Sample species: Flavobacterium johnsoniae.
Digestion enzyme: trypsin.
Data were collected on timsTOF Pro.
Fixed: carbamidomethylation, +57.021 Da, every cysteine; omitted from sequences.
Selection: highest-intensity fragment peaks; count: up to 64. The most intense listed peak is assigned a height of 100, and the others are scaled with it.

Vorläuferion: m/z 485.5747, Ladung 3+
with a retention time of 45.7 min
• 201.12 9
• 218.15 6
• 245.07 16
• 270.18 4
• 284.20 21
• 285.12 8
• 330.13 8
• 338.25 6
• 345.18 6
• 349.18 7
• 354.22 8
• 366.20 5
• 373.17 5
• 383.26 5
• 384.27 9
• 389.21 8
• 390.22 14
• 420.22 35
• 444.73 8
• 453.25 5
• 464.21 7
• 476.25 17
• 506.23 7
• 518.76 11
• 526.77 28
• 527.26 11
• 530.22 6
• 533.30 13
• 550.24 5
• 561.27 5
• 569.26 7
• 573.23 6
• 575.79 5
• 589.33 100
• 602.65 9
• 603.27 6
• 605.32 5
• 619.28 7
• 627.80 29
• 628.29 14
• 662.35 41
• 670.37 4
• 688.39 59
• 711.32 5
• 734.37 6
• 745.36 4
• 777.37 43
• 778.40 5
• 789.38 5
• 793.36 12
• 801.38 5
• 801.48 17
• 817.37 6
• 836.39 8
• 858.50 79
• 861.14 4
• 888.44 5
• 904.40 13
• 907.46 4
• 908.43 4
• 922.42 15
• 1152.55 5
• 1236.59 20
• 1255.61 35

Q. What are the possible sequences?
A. {"SLSDFKDEIASSR": 0.99}

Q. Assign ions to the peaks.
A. 201.12 -> b2, 349.18 -> y3, 373.17 -> int. KDE, 420.22 -> y4, 444.73 -> y8-NH3++, 453.25 -> y8++, 506.23 -> int. DFKD, 526.77 -> y9++, 533.30 -> y5, 550.24 -> b5, 619.28 -> y11-NH3++, 627.80 -> y11++, 662.35 -> y6, 777.37 -> y7, 888.44 -> y8-NH3, 904.40 -> b8-H2O, 922.42 -> b8, 1236.59 -> y11-H2O
Probably mixed in: IGLVLSGGGAK (2+, m/z 486.30): 284.20 -> b3, 383.26 -> b4, 389.21 -> y5, 476.25 -> y6, 589.33 -> y7, 801.48 -> y9, 858.50 -> y10